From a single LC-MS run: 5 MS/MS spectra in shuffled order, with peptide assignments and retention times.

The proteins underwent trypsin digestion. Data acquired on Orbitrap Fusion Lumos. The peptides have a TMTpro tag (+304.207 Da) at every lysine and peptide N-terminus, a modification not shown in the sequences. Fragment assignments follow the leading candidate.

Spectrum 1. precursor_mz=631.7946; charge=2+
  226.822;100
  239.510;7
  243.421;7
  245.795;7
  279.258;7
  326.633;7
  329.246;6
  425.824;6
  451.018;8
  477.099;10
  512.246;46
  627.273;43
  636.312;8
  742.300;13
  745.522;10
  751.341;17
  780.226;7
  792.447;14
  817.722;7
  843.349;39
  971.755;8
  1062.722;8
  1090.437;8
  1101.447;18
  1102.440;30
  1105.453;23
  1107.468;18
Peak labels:
512.246 → y4
627.273 → y5 +D
742.300 → y6 +N(deam)
843.349 → y7 +T
636.312 → b3 +DTN(deam)
751.341 → b4 +D
Shortlist: {"DTN(deam)DSSYR": "very high, 99%"}
Eluted at 27.2 min

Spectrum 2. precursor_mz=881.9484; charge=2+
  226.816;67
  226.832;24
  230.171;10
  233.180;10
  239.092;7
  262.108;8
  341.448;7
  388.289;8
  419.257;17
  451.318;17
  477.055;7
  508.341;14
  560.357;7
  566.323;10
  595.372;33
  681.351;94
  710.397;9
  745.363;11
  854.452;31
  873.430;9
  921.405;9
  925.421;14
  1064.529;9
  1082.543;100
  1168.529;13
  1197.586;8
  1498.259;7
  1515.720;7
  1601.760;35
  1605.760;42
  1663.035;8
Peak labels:
451.318 → y1 +K
508.341 → y2 +G
595.372 → y3 +S
710.397 → y4 +D
854.452 → y6 +GS
1082.543 → y8 +PM
419.257 → b1 +N
566.323 → b2 +F
681.351 → b3 +D
1168.529 → b8
1064.529 → y8-H2O
873.430 → precursor-NH3 2+
Shortlist: {"NFDPMGSDSGK": "very high, 99%"}
Eluted at 59.0 min

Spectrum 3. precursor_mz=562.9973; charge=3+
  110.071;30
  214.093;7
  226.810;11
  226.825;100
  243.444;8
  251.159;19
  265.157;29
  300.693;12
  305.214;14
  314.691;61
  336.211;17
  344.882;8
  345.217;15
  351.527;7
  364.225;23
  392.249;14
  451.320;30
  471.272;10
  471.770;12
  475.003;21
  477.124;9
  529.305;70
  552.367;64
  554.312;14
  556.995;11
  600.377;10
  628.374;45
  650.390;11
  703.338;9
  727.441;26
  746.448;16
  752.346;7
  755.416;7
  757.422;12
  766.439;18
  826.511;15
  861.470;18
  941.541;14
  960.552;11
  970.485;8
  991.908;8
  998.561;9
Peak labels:
451.320 → y1 +K
552.367 → y2 +T
345.217 → y3 2+ +H
746.448 → y4 +G
861.470 → y5 +N(deam)
960.552 → y6 +V
392.249 → b1 +S
529.305 → b2 +H
265.157 → b2 2+
628.374 → b3 +V
314.691 → b3 2+
727.441 → b4 +V
364.225 → b4 2+
826.511 → b5 +V
941.541 → b6 +N(deam)
471.272 → b6 2+
998.561 → b7 +G
336.211 → y3-H2O 2+
471.770 → y6-H2O 2+
600.377 → a3
556.995 → precursor-H2O 3+
110.071 → imm. H
305.214 → whole tag
Shortlist: {"SHVVVN(deam)GHTK": "very high, 99%"}
Eluted at 34.6 min

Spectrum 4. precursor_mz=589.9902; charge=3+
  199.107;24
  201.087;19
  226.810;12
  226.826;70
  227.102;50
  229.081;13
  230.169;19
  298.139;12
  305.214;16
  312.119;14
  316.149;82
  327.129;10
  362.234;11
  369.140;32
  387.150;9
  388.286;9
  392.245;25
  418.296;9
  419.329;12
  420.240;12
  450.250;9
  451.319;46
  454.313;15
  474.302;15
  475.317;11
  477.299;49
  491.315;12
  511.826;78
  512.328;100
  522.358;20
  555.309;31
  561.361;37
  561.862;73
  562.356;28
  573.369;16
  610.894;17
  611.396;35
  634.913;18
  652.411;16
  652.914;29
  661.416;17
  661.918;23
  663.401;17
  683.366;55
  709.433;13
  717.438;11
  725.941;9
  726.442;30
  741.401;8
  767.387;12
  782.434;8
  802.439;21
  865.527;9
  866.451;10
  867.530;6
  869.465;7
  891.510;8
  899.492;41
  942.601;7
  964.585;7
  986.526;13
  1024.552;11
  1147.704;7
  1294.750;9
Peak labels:
474.302 → y4
573.369 → y5 +V
802.439 → y7 +ND
899.492 → y8 +P
450.250 → y8 2+
986.526 → y9 +S
392.245 → b1 +S
555.309 → b2 +Y
683.366 → b3 +Q
782.434 → b4 +V
869.465 → b5 +S
305.214 → whole tag
Shortlist: {"SYQVSPNDVVSIR": "very high, 99%"}
Eluted at 62.1 min

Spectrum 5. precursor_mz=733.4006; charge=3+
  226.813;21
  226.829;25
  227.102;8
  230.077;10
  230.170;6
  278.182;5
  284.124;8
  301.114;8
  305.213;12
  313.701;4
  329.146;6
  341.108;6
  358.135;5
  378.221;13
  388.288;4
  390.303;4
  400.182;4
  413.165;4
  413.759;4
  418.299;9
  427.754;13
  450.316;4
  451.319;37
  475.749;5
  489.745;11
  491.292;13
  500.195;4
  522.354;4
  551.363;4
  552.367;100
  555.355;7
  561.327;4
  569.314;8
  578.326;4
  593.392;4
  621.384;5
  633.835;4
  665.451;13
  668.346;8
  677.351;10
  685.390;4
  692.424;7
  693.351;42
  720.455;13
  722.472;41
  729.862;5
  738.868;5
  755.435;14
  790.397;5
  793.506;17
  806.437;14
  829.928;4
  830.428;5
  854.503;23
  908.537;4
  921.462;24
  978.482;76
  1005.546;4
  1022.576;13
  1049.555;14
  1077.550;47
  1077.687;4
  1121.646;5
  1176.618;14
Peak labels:
451.319 → y1 +K
552.367 → y2 +T
665.451 → y3 +I
722.472 → y4 +G
793.506 → y5 +A
908.537 → y6 +N(deam)
1022.576 → y7 +N
1121.646 → y8 +V
561.327 → y8 2+
491.292 → b1 +W
578.326 → b2 +S
693.351 → b3 +D
806.437 → b4 +I
921.462 → b5 +D
978.482 → b6 +G
1077.550 → b7 +V
1176.618 → b8 +V
1005.546 → y7-NH3
1049.555 → a7
230.077 → int. NN(deam)
301.114 → int. NN(deam)A
329.146 → int. VNN(deam)
358.135 → int. NN(deam)AG
400.182 → int. VNN(deam)A
305.213 → whole tag
Shortlist: {"WSDIDGVVNN(deam)AGITK": "high, 95%"}
Eluted at 75.3 min